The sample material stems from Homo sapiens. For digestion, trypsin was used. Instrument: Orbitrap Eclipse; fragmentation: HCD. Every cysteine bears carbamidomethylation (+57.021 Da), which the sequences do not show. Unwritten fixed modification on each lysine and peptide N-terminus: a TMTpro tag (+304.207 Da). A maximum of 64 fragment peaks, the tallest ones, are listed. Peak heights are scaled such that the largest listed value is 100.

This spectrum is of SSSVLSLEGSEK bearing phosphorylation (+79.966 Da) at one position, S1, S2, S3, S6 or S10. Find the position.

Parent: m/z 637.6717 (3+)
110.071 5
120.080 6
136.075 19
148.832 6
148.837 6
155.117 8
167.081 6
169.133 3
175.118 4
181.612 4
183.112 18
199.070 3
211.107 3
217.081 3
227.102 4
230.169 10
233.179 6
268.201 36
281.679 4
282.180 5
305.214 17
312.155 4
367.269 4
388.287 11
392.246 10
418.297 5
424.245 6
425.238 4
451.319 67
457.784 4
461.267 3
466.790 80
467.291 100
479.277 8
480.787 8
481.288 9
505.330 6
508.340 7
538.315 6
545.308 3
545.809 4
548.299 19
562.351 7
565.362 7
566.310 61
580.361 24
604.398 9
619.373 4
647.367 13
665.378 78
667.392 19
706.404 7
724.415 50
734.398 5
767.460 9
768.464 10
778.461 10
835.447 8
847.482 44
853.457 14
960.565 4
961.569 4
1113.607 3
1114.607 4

The modification must be on S6, not on S3, to fit b3 at 566.310, b4 at 665.378 and b5 at 778.461. The assignment to S6 agrees with b3 at 566.310, b4 at 665.378 and b5 at 778.461, while the assignment to S2 does not. y3 at 667.392, y4 at 724.415 and y5 at 853.457 can be matched with the modification on S6, but not with it on S10. Modification site S6, peptide SSSVLS[+79.9663]LEGSEK.

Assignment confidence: 99%
Interpreted peaks: 451.319 is y1; 580.361 is y2; 667.392 is y3; 724.415 is y4; 853.457 is y5; 392.246 is b1; 479.277 is b2; 566.310 is b3; 665.378 is b4; 778.461 is b5; 562.351 is y2-H2O; 281.679 is y2-H2O^2; 706.404 is y4-H2O; 835.447 is y5-H2O; 461.267 is b2-H2O; 548.299 is b3-H2O; 647.367 is b4-H2O; 847.482 is b6-H3PO4; 960.565 is b7-H3PO4; 538.315 is a3; 199.070 is int(SE-H2O); 217.081 is int(SE); 305.214 is whole tag; 961.569 is b7-H3PO4 iso1